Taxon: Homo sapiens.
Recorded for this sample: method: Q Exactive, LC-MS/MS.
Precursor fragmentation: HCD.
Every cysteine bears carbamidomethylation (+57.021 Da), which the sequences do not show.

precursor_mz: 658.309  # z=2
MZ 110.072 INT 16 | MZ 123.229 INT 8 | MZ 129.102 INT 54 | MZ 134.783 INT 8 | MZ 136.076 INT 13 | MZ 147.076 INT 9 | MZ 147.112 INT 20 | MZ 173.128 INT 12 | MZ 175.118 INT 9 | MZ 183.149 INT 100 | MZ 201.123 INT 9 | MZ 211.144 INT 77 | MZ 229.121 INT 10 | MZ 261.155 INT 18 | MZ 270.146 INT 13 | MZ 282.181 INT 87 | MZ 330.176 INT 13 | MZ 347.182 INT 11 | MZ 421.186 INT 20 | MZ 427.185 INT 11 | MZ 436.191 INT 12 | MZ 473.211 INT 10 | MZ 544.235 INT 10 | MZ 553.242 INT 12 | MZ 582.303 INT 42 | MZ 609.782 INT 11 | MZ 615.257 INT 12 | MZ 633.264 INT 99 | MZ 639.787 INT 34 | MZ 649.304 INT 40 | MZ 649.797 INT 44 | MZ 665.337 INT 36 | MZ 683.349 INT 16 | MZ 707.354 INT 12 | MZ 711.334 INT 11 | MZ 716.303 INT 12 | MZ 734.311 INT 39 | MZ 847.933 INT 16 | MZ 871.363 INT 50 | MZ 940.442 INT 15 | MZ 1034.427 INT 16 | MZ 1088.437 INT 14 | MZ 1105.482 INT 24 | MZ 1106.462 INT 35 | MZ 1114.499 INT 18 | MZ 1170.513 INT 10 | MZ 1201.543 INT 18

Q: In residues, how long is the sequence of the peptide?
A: Residues: 11.

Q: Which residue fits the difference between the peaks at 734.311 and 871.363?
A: The match is histidine (H): gap 137.052, residue mass 137.059.

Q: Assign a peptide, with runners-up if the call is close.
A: PLAYHTPDCNK [near certain]

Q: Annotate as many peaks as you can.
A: 110.07 = immonium H, 129.10 = y(1)-H2O, 136.08 = immonium Y, 147.11 = y(1), 183.15 = a(2), 211.14 = b(2), 261.16 = y(2), 282.18 = b(3), 421.19 = y(3), 427.19 = y(7)-H2O++, 436.19 = y(7)++, 473.21 = internal AYHT, 544.24 = y(9)-H2O++, 553.24 = y(9)++, 582.30 = b(5), 609.78 = y(10)++, 615.26 = y(5)-H2O, 633.26 = y(5), 649.30 = precursor-H2O++, 649.80 = precursor-NH3++, 665.34 = b(6)-H2O, 683.35 = b(6), 716.30 = y(6)-H2O, 734.31 = y(6), 871.36 = y(7), 1034.43 = y(8), 1088.44 = y(9)-NH3, 1105.48 = y(9), 1201.54 = y(10)-NH3

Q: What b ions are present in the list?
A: b2, b3, b5 and b6.

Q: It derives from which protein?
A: Betaine--homocysteine S-methyltransferase 1 (BHMT, Q93088), residues 248 to 258.